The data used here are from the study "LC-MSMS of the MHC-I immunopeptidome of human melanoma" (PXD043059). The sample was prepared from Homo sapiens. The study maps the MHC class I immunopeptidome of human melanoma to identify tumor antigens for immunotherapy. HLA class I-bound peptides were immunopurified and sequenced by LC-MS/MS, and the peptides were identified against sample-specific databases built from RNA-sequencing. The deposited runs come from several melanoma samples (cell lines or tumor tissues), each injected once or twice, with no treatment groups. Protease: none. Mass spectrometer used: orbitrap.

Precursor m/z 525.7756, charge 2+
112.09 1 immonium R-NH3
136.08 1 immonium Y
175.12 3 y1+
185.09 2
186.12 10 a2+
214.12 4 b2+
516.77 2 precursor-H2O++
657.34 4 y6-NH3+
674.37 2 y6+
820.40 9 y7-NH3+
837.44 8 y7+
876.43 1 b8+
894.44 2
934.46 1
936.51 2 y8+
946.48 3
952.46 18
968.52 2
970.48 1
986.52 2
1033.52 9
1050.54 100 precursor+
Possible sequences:
1. NVYGSAQRR | 99%
Molecular formula: C43H71N17O14; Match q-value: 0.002; Protein match: Heterogeneous nuclear ribonucleoprotein U-like protein 1 (HNRNPUL1, Q9BUJ2); Position in protein: 508-516; Taxon: Homo sapiens; Order taken from the database: G4-R8